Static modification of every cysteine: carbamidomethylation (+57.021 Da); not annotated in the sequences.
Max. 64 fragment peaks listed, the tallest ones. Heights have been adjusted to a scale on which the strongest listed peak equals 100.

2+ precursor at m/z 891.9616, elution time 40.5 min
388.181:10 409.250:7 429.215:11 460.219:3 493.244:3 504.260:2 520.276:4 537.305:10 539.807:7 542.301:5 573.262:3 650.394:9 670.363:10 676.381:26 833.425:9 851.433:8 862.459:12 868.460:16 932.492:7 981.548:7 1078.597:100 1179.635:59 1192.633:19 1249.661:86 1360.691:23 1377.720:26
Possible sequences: {"EYLQGNPLW[Dioxidation]LQYVK": "fairly high, 90%"}
Modified residues: dioxidation on W9; Calculated monoisotopic mass: 1781.8988 Da; Precursor error: +5.5 ppm; Share of listed intensity explained: 77%; Bond coverage: 9 of 13; Measured neutral mass: 1781.909 Da; Order not shown by the fragments: E1-L3, Y12-K14
Matched peaks:
388.181 10 b3-H2O
409.250 7 y3
429.215 11 internal PLW[Dioxidation]
460.219 3 internal W[Dioxidation]LQ
493.244 3 none
504.260 2 none
520.276 4 y4-NH3
537.305 10 y4
539.807 7 y8^2
542.301 5 internal PLW[Dioxidation]L
573.262 3 b5-H2O
650.394 9 y5
670.363 10 internal PLW[Dioxidation]LQ
676.381 26 none
833.425 9 internal PLW[Dioxidation]LQY
851.433 8 y6-NH3
862.459 12 none
868.460 16 y6
932.492 7 none
981.548 7 y7
1078.597 100 y8
1179.635 59 none
1192.633 19 y9
1249.661 86 y10
1360.691 23 y11-NH3
1377.720 26 y11

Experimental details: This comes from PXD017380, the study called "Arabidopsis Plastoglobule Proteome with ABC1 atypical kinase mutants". Derived from Arabidopsis thaliana. Recorded for this sample: strain: Col-0; time: 2.5 weeks growth; medium: soil, 16 hour photoperiod. The protein sample was treated with trypsin for digestion. Instrument used: Q Exactive.